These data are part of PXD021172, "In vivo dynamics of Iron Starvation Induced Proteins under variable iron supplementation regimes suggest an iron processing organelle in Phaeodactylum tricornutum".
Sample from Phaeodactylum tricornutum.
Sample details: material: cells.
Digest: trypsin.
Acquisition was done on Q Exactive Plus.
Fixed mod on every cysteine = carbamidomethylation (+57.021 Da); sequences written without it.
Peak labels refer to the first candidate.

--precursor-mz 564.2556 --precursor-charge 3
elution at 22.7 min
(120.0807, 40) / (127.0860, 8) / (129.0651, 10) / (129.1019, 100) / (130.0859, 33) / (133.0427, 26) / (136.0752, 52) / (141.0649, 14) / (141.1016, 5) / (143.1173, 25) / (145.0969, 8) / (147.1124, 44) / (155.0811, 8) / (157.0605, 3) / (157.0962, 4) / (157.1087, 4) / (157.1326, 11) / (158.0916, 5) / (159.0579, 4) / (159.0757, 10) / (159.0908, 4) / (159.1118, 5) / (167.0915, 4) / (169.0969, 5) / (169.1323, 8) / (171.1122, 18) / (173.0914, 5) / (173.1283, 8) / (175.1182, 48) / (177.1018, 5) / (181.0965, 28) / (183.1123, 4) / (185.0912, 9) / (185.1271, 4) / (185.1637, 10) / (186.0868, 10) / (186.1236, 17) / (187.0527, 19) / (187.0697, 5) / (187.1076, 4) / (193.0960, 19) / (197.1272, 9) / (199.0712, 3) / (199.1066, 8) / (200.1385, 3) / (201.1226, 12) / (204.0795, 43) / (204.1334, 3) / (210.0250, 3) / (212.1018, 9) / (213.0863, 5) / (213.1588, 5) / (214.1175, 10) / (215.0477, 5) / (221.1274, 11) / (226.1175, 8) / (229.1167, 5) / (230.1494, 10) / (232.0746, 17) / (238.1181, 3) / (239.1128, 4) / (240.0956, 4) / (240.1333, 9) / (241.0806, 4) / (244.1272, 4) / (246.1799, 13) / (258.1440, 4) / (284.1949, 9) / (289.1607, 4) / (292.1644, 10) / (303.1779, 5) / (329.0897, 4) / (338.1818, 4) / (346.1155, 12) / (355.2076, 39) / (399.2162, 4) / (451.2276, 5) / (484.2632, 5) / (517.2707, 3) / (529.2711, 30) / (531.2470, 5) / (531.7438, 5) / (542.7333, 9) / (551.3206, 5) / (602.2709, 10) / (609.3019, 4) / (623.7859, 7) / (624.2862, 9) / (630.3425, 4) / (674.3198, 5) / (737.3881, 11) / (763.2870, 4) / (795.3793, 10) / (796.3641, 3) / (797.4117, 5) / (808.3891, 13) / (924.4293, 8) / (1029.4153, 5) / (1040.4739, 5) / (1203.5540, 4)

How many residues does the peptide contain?
15 residues long.

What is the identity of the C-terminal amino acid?
Residue: lysine (K).

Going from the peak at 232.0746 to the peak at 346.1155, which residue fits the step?
Peak-to-peak difference 114.0409; matches asparagine (N), residue mass 114.0429.

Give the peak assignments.
y1 147.1124; y2 246.1799; y3(2+) 159.1118; y5 551.3206; y7 795.3793; y8 924.4293; y9(2+) 531.2470; y11(2+) 623.7859; b2 232.0746; b3 346.1155; y1-H2O 129.1019; y1-NH3 130.0859; b3-NH3 329.0897; a1 133.0427; a2 204.0795; int(SAV-H2O) 240.1333; int(SAV) 258.1440; imm. F 120.0807; y9(2+) iso1 531.7438; y11(2+) iso1 624.2862

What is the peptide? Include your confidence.
CANVGQHEEDFSAVK [99%]

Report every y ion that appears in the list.
y1, y2, y3, y5, y7, y8, y9 and y11.

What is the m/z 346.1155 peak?
m/z 346.1155 is identified as b3, representing the first 3 residues (CAN), charge 1+.

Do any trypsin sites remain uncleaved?
Count: 0.

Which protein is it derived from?
Argininosuccinate synthase (PTTT1_LOCUS7083, A0A8J9SPG7), residues 36 to 50.